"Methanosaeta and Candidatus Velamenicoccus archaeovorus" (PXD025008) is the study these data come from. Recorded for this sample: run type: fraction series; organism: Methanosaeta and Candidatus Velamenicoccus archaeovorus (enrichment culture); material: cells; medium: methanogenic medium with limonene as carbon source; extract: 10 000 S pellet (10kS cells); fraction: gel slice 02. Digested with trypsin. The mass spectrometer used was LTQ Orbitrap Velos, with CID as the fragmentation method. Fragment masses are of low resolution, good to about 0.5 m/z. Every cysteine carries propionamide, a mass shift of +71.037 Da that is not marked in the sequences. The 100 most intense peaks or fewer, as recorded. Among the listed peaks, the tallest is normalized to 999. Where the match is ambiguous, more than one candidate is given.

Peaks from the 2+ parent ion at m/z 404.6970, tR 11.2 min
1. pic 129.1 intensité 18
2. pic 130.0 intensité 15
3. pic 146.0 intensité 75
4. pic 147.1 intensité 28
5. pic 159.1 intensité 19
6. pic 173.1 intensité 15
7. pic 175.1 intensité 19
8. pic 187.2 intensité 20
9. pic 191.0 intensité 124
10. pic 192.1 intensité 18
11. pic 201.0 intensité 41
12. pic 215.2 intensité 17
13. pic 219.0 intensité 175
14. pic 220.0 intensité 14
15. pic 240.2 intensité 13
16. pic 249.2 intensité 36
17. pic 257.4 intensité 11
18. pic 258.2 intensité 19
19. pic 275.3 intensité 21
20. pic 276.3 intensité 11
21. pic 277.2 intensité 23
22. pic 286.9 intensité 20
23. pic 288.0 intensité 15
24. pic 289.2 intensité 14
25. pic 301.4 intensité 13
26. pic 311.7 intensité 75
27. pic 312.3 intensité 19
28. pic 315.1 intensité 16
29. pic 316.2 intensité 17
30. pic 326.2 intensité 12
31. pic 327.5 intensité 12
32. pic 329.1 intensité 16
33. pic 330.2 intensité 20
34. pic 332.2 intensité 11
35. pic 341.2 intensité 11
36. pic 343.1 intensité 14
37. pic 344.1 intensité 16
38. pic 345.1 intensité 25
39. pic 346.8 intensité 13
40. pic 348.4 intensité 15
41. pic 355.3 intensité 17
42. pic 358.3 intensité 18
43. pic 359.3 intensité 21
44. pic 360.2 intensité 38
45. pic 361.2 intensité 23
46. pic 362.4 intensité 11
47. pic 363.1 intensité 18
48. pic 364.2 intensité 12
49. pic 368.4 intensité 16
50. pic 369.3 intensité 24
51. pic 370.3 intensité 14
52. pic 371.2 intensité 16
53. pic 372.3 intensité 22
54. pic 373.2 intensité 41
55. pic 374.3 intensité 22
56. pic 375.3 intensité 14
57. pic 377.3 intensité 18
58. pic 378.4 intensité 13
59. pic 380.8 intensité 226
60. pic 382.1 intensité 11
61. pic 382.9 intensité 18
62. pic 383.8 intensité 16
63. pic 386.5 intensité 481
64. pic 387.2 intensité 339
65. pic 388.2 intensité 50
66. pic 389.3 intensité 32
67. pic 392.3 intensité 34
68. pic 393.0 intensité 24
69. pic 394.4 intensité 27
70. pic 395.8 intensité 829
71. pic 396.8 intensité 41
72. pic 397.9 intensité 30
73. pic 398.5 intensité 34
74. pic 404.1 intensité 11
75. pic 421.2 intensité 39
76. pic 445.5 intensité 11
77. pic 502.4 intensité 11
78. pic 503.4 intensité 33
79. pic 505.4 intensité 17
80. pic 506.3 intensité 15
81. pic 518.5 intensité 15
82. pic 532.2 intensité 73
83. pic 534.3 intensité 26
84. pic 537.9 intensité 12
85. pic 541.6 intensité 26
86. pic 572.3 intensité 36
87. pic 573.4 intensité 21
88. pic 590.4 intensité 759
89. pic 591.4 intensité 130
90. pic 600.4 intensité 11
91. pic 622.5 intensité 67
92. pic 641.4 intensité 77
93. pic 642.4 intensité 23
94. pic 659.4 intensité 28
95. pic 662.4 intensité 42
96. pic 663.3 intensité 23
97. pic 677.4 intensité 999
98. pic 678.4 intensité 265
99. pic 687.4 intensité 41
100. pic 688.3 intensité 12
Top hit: MSSDLQK (very high, 99%)
Mods: none
Precursor error: -0.3 ppm
Intensity explained: 55%
Cleavages seen: 6 of 6
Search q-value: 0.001
Precursor neutral mass: 807.379 Da
Residues the ladder does not order: none
Fragment matches: a2 191.0; b2-H2O 201.0; b2 219.0; y2 275.3; precursor-H2O^2+ 395.8; b4 421.2; y4 503.4; b5 534.3; y5-H2O 572.3; y5 590.4; y5 isotope 591.4; y6-H2O 659.4; b6 662.4; b6 isotope 663.3; y6 677.4; y6 isotope 678.4